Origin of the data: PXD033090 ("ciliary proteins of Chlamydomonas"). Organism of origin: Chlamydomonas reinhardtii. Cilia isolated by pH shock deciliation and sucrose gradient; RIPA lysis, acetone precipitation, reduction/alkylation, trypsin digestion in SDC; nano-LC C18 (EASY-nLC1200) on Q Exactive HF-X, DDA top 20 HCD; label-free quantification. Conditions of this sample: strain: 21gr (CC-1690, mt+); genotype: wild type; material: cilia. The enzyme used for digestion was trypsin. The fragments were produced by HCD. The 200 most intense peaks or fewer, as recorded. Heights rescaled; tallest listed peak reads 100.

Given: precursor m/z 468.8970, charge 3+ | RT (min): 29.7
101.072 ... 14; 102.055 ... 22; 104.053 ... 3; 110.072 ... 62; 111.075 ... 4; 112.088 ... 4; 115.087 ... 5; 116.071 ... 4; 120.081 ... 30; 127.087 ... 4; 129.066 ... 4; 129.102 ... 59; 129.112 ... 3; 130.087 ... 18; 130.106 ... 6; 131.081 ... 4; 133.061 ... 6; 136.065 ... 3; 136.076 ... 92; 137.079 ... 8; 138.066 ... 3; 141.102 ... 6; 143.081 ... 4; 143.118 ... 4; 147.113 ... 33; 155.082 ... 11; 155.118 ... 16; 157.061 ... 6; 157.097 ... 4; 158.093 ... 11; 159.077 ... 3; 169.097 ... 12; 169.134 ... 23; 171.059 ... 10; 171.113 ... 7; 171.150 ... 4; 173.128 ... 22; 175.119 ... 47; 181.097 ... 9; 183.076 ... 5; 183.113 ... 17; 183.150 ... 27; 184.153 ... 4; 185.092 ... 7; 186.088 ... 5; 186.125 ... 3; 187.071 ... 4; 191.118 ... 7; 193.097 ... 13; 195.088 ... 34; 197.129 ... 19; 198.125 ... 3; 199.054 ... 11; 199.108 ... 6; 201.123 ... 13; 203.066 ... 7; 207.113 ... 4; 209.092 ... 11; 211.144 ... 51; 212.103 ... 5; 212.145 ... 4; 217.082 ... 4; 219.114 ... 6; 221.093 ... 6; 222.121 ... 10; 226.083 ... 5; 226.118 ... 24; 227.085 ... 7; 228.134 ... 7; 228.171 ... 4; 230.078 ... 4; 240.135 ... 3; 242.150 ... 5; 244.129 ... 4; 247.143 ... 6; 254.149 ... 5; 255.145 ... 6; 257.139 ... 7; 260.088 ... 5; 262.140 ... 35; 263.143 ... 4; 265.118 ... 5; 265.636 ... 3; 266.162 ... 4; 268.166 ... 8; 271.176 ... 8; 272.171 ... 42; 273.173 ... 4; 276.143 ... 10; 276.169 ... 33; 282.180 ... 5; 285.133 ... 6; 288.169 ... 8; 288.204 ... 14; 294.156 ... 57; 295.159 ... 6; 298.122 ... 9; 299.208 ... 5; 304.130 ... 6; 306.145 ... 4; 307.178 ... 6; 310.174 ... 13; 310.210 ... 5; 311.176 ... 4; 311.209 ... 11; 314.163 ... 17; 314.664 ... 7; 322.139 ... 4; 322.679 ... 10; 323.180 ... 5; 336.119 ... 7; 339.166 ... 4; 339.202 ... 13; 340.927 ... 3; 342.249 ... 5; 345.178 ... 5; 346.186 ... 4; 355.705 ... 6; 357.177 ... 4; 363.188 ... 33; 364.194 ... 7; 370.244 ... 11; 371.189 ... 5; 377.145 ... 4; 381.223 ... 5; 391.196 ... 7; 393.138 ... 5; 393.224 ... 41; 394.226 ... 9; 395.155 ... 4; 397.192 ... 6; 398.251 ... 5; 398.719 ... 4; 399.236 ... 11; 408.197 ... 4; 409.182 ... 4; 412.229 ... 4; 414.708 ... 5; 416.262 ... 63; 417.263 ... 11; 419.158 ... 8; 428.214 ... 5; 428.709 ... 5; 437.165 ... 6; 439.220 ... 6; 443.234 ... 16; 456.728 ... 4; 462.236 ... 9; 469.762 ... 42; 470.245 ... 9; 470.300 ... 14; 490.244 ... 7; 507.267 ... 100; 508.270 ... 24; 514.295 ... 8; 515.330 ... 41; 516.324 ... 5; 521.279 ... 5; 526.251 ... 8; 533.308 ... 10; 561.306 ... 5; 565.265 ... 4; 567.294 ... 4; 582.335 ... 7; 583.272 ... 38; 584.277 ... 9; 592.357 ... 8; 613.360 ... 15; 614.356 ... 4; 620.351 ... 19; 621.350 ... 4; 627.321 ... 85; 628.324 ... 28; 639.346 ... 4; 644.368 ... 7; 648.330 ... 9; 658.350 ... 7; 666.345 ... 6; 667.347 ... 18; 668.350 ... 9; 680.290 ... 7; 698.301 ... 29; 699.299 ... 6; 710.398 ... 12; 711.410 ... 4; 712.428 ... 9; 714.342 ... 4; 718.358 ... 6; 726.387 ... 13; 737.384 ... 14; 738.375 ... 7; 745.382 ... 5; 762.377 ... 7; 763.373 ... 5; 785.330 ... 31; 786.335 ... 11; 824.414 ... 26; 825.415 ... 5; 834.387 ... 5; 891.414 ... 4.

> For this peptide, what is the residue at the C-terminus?
Residue: lysine (K).

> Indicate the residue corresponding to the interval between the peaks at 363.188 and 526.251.
Measured gap 163.063 versus residue mass 163.063: a match to tyrosine (Y).

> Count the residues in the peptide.
The peptide is 13 residues long.

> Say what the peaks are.
147.11 y1, 262.14 y2, 363.19 y3, 526.25 y4, 583.27 y5, 698.30 y6, 785.33 y7, 195.09 b2, 294.16 b3, 393.22 b4, 507.27 b5, 620.35 b6, 129.10 y1-H2O, 130.09 y1-NH3, 244.13 y2-H2O, 345.18 y3-H2O, 565.27 y5-H2O, 680.29 y6-H2O, 276.14 b3-H2O, 490.24 b5-NH3, 266.16 a3, 592.36 a6, 260.09 int SDG, 304.13 int GYT-H2O, 322.14 int GYT, 336.12 int DGY, 437.17 int DGYT, 110.07 immonium H, 136.08 immonium Y, 111.08 immonium H isotope, 130.11 y1-H2O isotope, 137.08 immonium Y isotope, 263.14 y2 isotope, 295.16 b3 isotope, 364.19 y3 isotope, 394.23 b4 isotope, 508.27 b5 isotope, 584.28 y5 isotope, 621.35 b6 isotope, 699.30 y6 isotope, 786.34 y7 isotope

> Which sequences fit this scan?
- HGVVNLSDGYTDK [near certain]
Looks chimeric with: KVAAYDNEVQLR, charge 3, m/z 469.25; its peaks: 175.12 y1, 228.17 b2, 288.20 y2, 299.21 b3, 370.24 b4, 416.26 y3, 515.33 y4, 533.31 b5, 644.37 y5, 648.33 b6, 762.38 b7, 891.41 b8